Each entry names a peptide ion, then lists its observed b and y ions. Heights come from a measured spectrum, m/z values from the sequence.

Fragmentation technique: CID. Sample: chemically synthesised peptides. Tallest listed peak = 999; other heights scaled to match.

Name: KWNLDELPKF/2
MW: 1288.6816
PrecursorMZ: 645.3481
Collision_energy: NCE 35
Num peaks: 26
294.1812 103 y2
315.1815 36 b2
317.1840 1 y5^2
329.1714 3 b5^2
374.6974 4 y6^2
391.2340 461 y3
393.6927 5 b6^2
429.2245 19 b3
431.2395 1 y7^2
450.2347 11 b7^2
488.2609 15 y8^2
498.7611 52 b8^2
504.3181 134 y4
542.3085 59 b4
562.8086 178 b9^2
581.3006 23 y9^2
633.3607 201 y5
657.3355 194 b5
748.3876 101 y6
786.3781 146 b6
861.4716 61 y7
899.4622 999 b7
975.5146 181 y8
996.5149 74 b8
1124.6099 59 b9
1161.5939 314 y9

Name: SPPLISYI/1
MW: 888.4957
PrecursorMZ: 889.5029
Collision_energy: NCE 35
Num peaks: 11
282.1448 16 b3
295.1652 6 y2
382.1973 2 y3
395.2289 215 b4
495.2813 35 y4
508.3130 695 b5
595.3450 296 b6
608.3654 4 y5
705.4182 266 y6
758.4083 999 b7
802.4709 39 y7

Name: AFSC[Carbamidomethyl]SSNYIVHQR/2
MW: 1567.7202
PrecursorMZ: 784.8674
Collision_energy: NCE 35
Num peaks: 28
219.1128 1 b2
303.1775 215 y2
306.1448 27 b3
408.2298 6 y6^2
440.2365 928 y3
465.2512 12 y7^2
466.1755 28 b4
508.7672 14 y8^2
539.3049 838 y4
552.2833 37 y9^2
553.2075 11 b5
632.2986 287 y10^2
640.2396 20 b6
652.3889 417 y5
675.8146 999 y11^2
749.3488 218 y12^2
754.2825 73 b7
815.4523 223 y6
917.3458 104 b8
929.4952 195 y7
1016.5272 275 y8
1030.4298 143 b9
1103.5592 297 y9
1129.4983 163 b10
1263.5898 64 y10
1266.5571 270 b11
1350.6219 96 y11
1394.6157 123 b12

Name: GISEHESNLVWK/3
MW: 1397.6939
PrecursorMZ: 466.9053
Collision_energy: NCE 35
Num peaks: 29
147.1128 2 y1
167.0997 1 y2^2
171.1128 76 b2
258.1448 8 b3
273.1759 5 y4^2
327.1481 4 b6^2
330.1974 3 y5^2
333.1921 21 y2
370.6641 7 b7^2
373.7134 8 y6^2
387.1874 8 b4
427.6856 9 b8^2
432.2605 127 y3
438.2347 12 y7^2
484.2276 30 b9^2
506.7642 22 y8^2
533.7618 9 b10^2
545.3446 21 y4
571.2855 33 y9^2
614.8015 999 y10^2
626.8015 13 b11^2
653.2889 3 b6
659.3875 11 y5
671.3435 1 y11^2
740.3210 6 b7
746.4196 4 y6
854.3639 5 b8
875.4622 1 y7
967.4479 3 b9

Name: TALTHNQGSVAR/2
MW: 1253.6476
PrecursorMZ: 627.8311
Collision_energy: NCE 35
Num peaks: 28
175.1190 2 y1
246.1561 64 y2
286.1761 69 b3
309.1719 3 y6^2
319.6665 1 b6^2
345.2245 48 y3
387.2238 69 b4
412.2065 3 b8^2
432.2565 70 y4
434.7228 545 y8^2
455.7225 6 b9^2
485.2467 794 y9^2
489.2780 287 y5
524.2827 198 b5
540.7753 4 b11^2
541.7887 819 y10^2
577.3073 192 y11^2
617.3365 316 y6
638.3256 76 b6
731.3795 999 y7
766.3842 102 b7
823.4057 37 b8
868.4384 765 y8
910.4377 38 b9
969.4861 438 y9
1009.5061 49 b10
1080.5432 97 b11
1082.5702 67 y10

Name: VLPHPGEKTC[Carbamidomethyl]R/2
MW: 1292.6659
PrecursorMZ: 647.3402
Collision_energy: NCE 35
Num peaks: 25
213.1598 9 b2
301.1765 1 b6^2
310.2125 1 b3
335.1496 2 y2
347.1711 1 y5^2
424.2082 50 y7^2
429.7452 1 b8^2
436.1973 9 y3
447.2714 55 b4
480.2691 1 b9^2
492.7376 30 y8^2
541.2640 999 y9^2
544.3242 2 b5
564.2922 29 y4
597.8060 39 y10^2
601.3456 7 b6
693.3348 13 y5
730.3882 15 b7
750.3563 18 y6
847.4091 495 y7
858.4832 7 b8
959.5309 1 b9
984.4680 22 y8
1081.5208 69 y9
1119.5615 3 b10

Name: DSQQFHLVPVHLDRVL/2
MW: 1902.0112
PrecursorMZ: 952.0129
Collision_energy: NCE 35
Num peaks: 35
331.1248 10 b3
387.2714 386 y3
459.1834 39 b4
478.2352 6 b8^2
502.2984 77 y4
524.3191 17 y9^2
576.2958 5 b10^2
606.2518 89 b5
615.3824 105 y5
649.3906 49 y11^2
701.3673 48 b12^2
722.9248 37 y12^2
743.3107 350 b6
752.4413 312 y6
786.9541 76 y13^2
836.9313 212 b14^2
850.9834 25 y14^2
851.5098 90 y7
856.3948 888 b7
886.4656 404 b15^2
894.4994 999 y15^2
948.5625 21 y8
955.4632 158 b8
1047.6310 736 y9
1052.5160 18 b9
1151.5844 137 b10
1160.7150 429 y10
1288.6433 67 b11
1297.7739 368 y11
1401.7274 62 b12
1444.8423 85 y12
1516.7543 134 b13
1572.9009 20 y13
1700.9595 1 y14
1771.9238 1 b15